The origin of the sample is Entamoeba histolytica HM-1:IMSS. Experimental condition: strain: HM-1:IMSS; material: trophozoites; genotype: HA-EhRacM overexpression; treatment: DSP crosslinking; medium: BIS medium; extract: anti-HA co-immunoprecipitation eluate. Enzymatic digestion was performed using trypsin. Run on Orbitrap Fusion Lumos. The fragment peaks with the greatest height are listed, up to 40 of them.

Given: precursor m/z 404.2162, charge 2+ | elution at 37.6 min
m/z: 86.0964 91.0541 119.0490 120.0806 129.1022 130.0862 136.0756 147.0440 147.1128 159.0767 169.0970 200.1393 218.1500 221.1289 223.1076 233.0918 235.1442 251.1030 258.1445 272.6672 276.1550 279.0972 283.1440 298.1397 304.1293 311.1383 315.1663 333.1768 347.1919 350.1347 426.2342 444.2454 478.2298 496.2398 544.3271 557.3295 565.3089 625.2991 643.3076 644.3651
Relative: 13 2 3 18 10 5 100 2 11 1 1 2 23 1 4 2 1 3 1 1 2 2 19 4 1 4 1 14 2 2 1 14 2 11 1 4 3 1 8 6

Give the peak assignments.
y1 +K = 147.1128, y2 +E = 276.1550, y3 +A = 347.1919, y4 +P = 444.2454, y5 +L = 557.3295, y6 +S = 644.3651, b2 +YS = 251.1030, y1-H2O = 129.1022, y1-NH3 = 130.0862, y2-H2O = 258.1445, y4-H2O = 426.2342, b2-H2O = 233.0918, b6-H2O = 643.3076, a2 = 223.1076, int(PA) = 169.0970, int(PAE) = 298.1397, Imm-L/I = 86.0964, Imm-Y = 136.0756

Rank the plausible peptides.
YSLPAEK, 0.99

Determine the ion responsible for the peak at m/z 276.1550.
The peak at m/z 276.1550 belongs to y2, i.e. the last 2 residues (EK), charge 1+.

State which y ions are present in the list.
y1, y2, y3, y4, y5 and y6.

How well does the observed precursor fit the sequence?
Theory gives m/z 404.2160; the error is then +0.5 ppm.